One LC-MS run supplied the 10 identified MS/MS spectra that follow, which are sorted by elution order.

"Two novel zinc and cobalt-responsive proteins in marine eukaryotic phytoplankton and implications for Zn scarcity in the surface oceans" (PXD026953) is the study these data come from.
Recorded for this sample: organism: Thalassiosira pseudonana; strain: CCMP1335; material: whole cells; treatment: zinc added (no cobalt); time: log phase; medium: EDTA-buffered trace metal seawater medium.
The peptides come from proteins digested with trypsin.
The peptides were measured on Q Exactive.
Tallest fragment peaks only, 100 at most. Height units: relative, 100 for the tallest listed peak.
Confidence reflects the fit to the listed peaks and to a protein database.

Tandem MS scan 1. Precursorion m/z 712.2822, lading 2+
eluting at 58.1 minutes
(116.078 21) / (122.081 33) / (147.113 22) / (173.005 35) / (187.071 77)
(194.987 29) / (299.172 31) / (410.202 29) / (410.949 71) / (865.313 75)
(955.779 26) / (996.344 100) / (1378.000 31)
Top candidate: EGLQMDEDDDEK
Reliability: 90%
Calculated monoisotopic mass: 1422.5457 Da
Fragment ions: y_1 (147.113) | y_7 (865.313) | y_8 (996.344) | b_2 (187.071) | b_4-H2O (410.202) | int GLQ (299.172)

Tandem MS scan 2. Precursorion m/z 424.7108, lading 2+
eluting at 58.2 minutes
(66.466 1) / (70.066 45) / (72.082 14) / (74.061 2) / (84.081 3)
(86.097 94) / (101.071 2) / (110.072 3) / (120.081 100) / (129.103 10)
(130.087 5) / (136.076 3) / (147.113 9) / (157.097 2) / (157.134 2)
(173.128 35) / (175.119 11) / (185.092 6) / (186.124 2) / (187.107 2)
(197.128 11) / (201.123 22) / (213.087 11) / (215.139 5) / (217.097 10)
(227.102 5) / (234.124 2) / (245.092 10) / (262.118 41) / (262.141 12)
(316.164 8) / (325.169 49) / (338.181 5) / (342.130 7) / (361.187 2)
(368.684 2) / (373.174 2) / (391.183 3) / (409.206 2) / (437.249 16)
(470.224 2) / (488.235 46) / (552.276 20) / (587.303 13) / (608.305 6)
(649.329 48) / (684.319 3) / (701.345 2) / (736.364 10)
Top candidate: FNVPEDK
Reliability: 99%
Calculated monoisotopic mass: 847.4076 Da
Fragment ions: y_1 (147.113) | y_2 (262.141) | y_3 (391.183) | y_4 (488.235) | y_5 (587.303) | y_6 (701.345) | b_2 (262.118) | b_3 (361.187) | y_1-H2O (129.103) | y_1-NH3 (130.087) | y_3-H2O (373.174) | y_4-H2O (470.224) | y_6-NH3 (684.319) | b_2-NH3 (245.092) | a_2 (234.124) | int VP (197.128) | int PE (227.102) | int PED (342.130) | P immonium (70.066) | V immonium (72.082) | K-NH3 immonium (84.081) | F immonium (120.081)

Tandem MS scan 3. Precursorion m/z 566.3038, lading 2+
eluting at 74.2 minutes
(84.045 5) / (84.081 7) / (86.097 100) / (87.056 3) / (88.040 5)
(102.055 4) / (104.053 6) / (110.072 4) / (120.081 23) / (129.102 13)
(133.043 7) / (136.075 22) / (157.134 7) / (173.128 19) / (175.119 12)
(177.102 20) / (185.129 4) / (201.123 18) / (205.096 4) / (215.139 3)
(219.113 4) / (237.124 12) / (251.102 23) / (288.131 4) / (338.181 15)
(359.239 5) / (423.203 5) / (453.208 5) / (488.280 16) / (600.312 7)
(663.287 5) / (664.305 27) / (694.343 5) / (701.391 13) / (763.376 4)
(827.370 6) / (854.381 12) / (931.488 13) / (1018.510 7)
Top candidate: ISTENVELAR
Reliability: 99%
Calculated monoisotopic mass: 1130.5932 Da
Fragment ions: y_1 (175.119) | y_3 (359.239) | y_4 (488.280) | y_6 (701.391) | y_8 (931.488) | y_9 (1018.510) | b_2 (201.123) | a_2 (173.128) | int LA-CO (157.134) | int LA (185.129) | E-H2O immonium (84.045) | L/I immonium (86.097) | N immonium (87.056) | E immonium (102.055)

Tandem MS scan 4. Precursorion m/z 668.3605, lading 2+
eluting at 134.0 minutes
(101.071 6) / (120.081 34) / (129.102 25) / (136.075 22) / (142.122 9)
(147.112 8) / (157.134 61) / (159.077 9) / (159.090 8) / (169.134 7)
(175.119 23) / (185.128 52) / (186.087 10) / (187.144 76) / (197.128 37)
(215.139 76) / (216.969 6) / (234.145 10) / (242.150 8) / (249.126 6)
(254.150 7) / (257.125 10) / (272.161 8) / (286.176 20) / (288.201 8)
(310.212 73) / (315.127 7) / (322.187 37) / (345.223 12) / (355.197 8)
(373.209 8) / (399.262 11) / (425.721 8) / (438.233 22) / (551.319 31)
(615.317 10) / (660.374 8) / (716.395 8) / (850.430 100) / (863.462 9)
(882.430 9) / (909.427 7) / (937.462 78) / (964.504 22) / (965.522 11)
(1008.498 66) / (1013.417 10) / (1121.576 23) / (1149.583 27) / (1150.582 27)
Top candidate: LTIASPSDLGFSK
Reliability: 99%
Calculated monoisotopic mass: 1334.7082 Da
Fragment ions: y_1 (147.112) | y_2 (234.145) | y_4 (438.233) | y_5 (551.319) | y_8 (850.430) | y_8²⁺ (425.721) | y_9 (937.462) | y_10 (1008.498) | y_11 (1121.576) | b_2 (215.139) | b_4 (399.262) | y_1-H2O (129.102) | b_2-H2O (197.128) | b_3-H2O (310.212) | a_2 (187.144) | int IA-CO (157.134) | int AS (159.077) | int IA (185.128) | int IAS-H2O (254.150) | int IAS (272.161) | int TIA (286.176) | int TIAS (373.209) | F immonium (120.081)

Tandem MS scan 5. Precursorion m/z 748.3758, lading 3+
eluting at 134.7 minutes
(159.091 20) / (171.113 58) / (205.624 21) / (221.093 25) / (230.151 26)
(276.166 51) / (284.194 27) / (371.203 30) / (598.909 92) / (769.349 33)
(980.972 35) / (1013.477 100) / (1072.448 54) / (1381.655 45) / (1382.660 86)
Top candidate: GLLGYETKPLVSTDYTNDTR
Reliability: 90%
Calculated monoisotopic mass: 2242.1117 Da
Fragment ions: y_2 (276.166) | y_6 (769.349) | y_9 (1072.448) | y_12 (1381.655) | b_2 (171.113) | b_3 (284.194)

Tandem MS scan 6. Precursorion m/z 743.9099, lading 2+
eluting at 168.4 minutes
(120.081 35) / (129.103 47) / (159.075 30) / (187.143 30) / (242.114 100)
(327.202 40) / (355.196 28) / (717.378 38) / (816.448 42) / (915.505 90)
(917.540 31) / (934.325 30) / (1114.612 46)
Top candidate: ASTIAQVVNVLDEK
Reliability: 90%
Calculated monoisotopic mass: 1485.8039 Da
Fragment ions: y_6 (717.378) | y_7 (816.448) | y_8 (915.505) | y_10 (1114.612) | b_2 (159.075) | y_1-H2O (129.103) | b_3-H2O (242.114) | b_4-H2O (355.196) | int QVV (327.202)

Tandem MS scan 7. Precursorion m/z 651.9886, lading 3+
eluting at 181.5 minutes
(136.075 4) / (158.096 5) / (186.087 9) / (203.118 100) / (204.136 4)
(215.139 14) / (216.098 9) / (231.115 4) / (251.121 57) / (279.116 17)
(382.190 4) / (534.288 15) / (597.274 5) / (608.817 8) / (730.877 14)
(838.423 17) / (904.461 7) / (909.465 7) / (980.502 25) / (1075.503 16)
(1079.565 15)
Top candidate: FMSQPFHVAEVFTGTAGK
Reliability: 90%
Calculated monoisotopic mass: 1952.9455 Da
Fragment ions: y_2 (204.136) | y_6 (534.288) | y_9 (909.465) | y_10 (980.502) | y_11 (1079.565) | y_12²⁺ (608.817) | y_14²⁺ (730.877) | y_16²⁺ (838.423) | b_2 (279.116) | a_2 (251.121) | int SQ (216.098) | int PFH (382.190)

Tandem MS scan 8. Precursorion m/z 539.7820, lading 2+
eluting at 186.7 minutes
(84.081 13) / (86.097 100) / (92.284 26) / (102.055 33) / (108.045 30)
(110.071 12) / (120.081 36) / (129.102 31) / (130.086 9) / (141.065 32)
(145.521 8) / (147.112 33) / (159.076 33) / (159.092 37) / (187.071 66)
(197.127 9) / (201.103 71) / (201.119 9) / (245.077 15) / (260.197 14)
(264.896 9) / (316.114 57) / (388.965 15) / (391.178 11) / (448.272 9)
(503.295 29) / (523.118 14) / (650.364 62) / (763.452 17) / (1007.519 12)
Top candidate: ADEIFGWLK
Reliability: 99%
Calculated monoisotopic mass: 1077.5495 Da
Fragment ions: y_1 (147.112) | y_2 (260.197) | y_4 (503.295) | y_5 (650.364) | y_6 (763.452) | y_8 (1007.519) | b_2 (187.071) | b_3 (316.114) | y_1-H2O (129.102) | y_1-NH3 (130.086) | a_2 (159.076) | int DE (245.077) | int FGW (391.178) | K-NH3 immonium (84.081) | L/I immonium (86.097) | E immonium (102.055) | F immonium (120.081) | W immonium (159.092)

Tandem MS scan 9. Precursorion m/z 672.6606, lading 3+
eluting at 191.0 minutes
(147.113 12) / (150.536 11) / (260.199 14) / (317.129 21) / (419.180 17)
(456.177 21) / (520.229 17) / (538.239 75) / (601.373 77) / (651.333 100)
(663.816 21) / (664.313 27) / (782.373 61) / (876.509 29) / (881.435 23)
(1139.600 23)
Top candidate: GHGQGTPGGEDFFQPLMLK
Reliability: 90%
Calculated monoisotopic mass: 2014.9571 Da
Fragment ions: y_1 (147.113) | y_2 (260.199) | y_5 (601.373) | y_7 (876.509) | b_6 (538.239) | b_5-H2O (419.180) | b_6-H2O (520.229) | int PGGED (456.177)

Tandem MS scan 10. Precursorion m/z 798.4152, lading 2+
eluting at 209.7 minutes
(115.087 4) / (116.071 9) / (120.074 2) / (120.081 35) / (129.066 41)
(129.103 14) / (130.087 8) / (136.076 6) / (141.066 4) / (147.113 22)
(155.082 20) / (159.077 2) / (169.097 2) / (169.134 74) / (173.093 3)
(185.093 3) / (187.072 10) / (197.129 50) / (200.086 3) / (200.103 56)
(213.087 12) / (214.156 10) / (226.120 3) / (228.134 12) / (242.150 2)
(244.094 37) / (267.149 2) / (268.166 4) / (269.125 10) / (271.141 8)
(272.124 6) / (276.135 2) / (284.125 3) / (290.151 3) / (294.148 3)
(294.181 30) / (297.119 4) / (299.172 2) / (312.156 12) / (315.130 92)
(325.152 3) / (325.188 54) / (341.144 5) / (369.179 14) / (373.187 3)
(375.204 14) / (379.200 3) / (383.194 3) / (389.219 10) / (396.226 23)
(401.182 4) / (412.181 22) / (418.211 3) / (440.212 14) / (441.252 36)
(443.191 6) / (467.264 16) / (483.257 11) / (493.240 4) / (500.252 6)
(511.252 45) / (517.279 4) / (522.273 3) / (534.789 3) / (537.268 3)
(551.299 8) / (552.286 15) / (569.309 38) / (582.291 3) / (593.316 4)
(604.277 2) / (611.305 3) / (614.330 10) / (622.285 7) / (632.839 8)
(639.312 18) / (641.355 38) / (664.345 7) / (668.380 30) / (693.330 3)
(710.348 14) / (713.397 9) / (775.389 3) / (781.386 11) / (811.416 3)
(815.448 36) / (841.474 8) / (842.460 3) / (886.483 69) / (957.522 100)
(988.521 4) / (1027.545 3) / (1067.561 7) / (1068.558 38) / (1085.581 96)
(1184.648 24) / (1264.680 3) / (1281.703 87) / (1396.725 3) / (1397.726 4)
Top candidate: AGADPVQAAFVQFFK
Reliability: 99%
Calculated monoisotopic mass: 1594.8144 Da
Fragment ions: y_1 (147.113) | y_2 (294.181) | y_3 (441.252) | y_4 (569.309) | y_5 (668.380) | y_6 (815.448) | y_7 (886.483) | y_8 (957.522) | y_9 (1085.581) | y_10 (1184.648) | y_11 (1281.703) | y_11²⁺ (641.355) | y_12 (1396.725) | b_2 (129.066) | b_3 (200.103) | b_4 (315.130) | b_5 (412.181) | b_6 (511.252) | b_7 (639.312) | b_8 (710.348) | b_9 (781.386) | y_1-H2O (129.103) | y_1-NH3 (130.087) | y_4-H2O (551.299) | y_4-NH3 (552.286) | y_9-NH3 (1068.558) | y_11-NH3 (1264.680) | y_11-NH3²⁺ (632.839) | b_4-H2O (297.119) | b_6-H2O (493.240) | b_7-NH3 (622.285) | a_6 (483.257) | int AD-CO (159.077) | int PV-CO (169.134) | int DP-CO (185.093) | int AD (187.072) | int PV (197.129) | int DP (213.087) | int VQ (228.134) | int GAD (244.094) | int QAA (271.141) | int QF (276.135) | int ADP (284.125) | int AAF (290.151) | int VQA (299.172) | int DPV (312.156) | int PVQ (325.188) | int GADP (341.144) | int FVQ (375.204) | int ADPV (383.194) | int AAFV (389.219) | int PVQA (396.226) | int QAAF (418.211) | int DPVQ (440.212) | int PVQAA (467.264) | int FVQF (522.273) | int PVQAAF (614.330) | F immonium (120.081) | y_12 13C (1397.726)